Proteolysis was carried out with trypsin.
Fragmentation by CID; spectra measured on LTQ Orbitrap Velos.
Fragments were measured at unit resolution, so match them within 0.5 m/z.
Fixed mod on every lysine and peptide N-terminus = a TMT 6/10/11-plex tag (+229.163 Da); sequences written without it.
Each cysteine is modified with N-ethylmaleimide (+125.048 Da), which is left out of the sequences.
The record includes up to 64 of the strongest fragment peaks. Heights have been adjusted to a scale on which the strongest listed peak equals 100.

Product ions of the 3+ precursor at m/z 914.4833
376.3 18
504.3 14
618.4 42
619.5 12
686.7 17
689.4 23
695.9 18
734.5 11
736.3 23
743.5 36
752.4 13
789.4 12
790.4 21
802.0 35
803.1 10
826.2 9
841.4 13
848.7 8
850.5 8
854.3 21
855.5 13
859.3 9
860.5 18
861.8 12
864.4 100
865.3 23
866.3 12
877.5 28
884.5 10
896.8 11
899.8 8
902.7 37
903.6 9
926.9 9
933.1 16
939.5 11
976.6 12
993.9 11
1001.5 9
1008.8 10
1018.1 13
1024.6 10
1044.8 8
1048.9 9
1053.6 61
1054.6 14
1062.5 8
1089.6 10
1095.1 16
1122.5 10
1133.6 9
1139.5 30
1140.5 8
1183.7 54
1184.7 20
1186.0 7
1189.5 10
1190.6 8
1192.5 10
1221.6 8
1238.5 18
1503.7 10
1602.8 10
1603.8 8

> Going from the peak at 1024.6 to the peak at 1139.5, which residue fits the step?
Taking the difference yields 114.9, in agreement with aspartate (D), residue mass 115.0.

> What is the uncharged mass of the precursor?
Evaluating 3 × (m/z − 1.00728) gives 2740.428 Da.

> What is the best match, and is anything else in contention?
* DMFLQPDLNSLVDFSTANQK | firm

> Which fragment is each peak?
376.3 y1, 504.3 y2, 618.4 y3, 619.5 y3 13C, 689.4 y4, 695.9 b10++, 736.3 b4, 743.5 b11-H2O++, 752.4 b11++, 790.4 y5, 802.0 b12++, 850.5 b13-H2O++, 859.3 b13++, 860.5 y6-NH3, 864.4 b5, 865.3 b5 13C, 877.5 y6, 933.1 b14++, 939.5 y15++, 976.6 b15++, 1018.1 b16-H2O++, 1024.6 y7, 1053.6 b17-H2O++, 1062.5 b17++, 1122.5 y8-NH3, 1133.6 y18++, 1139.5 y8, 1140.5 y8 13C, 1183.7 b19++, 1189.5 b8, 1190.6 b8 13C, 1221.6 y9-NH3, 1238.5 y9, 1503.7 b11, 1602.8 b12, 1603.8 b12 13C